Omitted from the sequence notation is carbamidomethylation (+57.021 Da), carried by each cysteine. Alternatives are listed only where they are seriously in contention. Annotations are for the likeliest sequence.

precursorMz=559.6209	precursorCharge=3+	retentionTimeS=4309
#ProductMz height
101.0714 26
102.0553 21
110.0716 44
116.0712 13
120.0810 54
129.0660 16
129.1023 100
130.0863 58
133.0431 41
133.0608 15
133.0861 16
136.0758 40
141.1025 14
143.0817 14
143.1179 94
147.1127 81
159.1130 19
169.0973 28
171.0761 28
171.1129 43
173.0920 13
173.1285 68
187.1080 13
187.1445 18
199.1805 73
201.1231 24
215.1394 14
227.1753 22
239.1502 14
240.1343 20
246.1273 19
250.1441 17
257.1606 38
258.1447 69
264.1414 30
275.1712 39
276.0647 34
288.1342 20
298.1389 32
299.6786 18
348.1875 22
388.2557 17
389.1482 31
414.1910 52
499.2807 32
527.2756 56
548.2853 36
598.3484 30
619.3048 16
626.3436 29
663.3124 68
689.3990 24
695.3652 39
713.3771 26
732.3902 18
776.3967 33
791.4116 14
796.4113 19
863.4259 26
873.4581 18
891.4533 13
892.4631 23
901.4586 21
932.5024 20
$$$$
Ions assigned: {"147.1127": "y1 +K", "275.1712": "y2 +Q", "388.2557": "y3 +L", "548.2853": "y4 +C", "663.3124": "y5 +D", "776.3967": "y6 +L", "863.4259": "y7 +S", "414.1910": "b3 +CPR", "527.2756": "b4 +I", "264.1414": "b4^2", "626.3436": "b5 +V", "713.3771": "b6 +S", "901.4586": "b8 +TS", "129.1023": "y1-18", "130.0863": "y1-17", "257.1606": "y2-18", "258.1447": "y2-17", "695.3652": "b6-18", "348.1875": "b6-18^2", "796.4113": "b7-18", "133.0431": "a1", "499.2807": "a4", "598.3484": "a5", "873.4581": "a8", "389.1482": "int LDC", "101.0714": "Q immonium"}
Proposed sequence: CPRIVSTSLDCLQK
Confidence in the match: secure, 99%
PTMs: only the fixed ones
Chemical formula: C69H121N21O23S2
Theoretical neutral mass: 1675.8386 Da
Error: +1.4 ppm
Intensity explained: 51%
Source protein: Brefeldin A-inhibited guanine nucleotide-exchange protein 1 (Arfgef1, G3X9K3)
Location: 92-105
Species: Mus musculus
Residues the ladder does not order: C1-R3

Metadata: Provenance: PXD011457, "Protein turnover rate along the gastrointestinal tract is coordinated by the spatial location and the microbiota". Organism of origin: Mus musculus. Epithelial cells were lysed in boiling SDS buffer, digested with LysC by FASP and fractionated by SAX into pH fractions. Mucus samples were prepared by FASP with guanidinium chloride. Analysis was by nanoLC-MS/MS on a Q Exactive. Sample details: fraction: SAX fraction pH 11. How were the ions fragmented? By HCD.